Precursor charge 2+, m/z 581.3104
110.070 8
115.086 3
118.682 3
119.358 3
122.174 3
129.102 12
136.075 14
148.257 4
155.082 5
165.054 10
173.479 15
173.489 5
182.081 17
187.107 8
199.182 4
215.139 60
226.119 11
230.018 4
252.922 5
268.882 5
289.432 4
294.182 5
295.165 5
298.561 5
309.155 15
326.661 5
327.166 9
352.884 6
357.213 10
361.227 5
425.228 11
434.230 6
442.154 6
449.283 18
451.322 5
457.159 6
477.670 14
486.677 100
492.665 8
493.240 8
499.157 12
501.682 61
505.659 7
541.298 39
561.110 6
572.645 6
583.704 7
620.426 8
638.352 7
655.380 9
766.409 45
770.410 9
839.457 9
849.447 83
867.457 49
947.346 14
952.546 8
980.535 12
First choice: KLDPSPQTIY (confidence 0.99)
Modifications: none
Calculated monoisotopic mass: 1160.6077 Da
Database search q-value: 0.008
Species: Homo sapiens
Observed mass: 1160.606 Da
Fragment assignments:
136.075 imm. Y
182.081 y1+
295.165 y2+
309.155 int. PQT-H2O
327.166 int. PQT
357.213 b3+
425.228 b8-H2O++
434.230 b8++
541.298 b5+
638.352 b6+
766.409 b7+
839.457 a8+
849.447 b8-H2O+
867.457 b8+
952.546 a9+
980.535 b9+

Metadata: Sample species: Homo sapiens. Experimental condition: run type: fraction series; strain: SK-N-MC expressing HLA-A*02:01; material: cells; health: Ewing sarcoma; treatment: untreated; extract: HLA class I peptides (bb7.2 immunoprecipitation); fraction: 5. The peptides were analyzed without enzymatic digestion. Spectrometer: Orbitrap Fusion.